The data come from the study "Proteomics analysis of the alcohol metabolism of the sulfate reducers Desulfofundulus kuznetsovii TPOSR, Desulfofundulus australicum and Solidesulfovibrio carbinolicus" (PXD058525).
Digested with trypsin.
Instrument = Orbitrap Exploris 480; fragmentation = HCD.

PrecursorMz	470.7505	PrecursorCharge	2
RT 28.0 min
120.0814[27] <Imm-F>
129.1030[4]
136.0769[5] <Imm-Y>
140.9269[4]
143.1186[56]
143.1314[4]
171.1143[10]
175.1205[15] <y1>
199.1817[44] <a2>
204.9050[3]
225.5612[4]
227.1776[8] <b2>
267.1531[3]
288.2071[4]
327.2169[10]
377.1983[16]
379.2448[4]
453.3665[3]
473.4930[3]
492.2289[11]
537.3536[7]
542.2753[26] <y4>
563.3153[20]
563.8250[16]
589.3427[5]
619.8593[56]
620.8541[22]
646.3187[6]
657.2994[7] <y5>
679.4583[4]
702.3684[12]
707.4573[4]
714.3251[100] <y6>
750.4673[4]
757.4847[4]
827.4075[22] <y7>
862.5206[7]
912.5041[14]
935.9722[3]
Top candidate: LLGDYFGR
ID confidence: almost certain, 99%
Not ruled out: -
PTMs: none; Calculated mass: 939.4814 Da; Mass error: +5.3 ppm; Bonds covered: 5 of 7; Protein: lipoate--protein ligase (C3Y92_04435, A0A4P6HYU1); Residues: 270-277; Order taken from the database: Y5-G7
Probably co-isolated: GILGRPLPLDAMR, 3+, precursor 470.28. Ions: b2 171.1143, y3 377.1983, y4 492.2289, y6 702.3684, b7 707.4573, y8 912.5041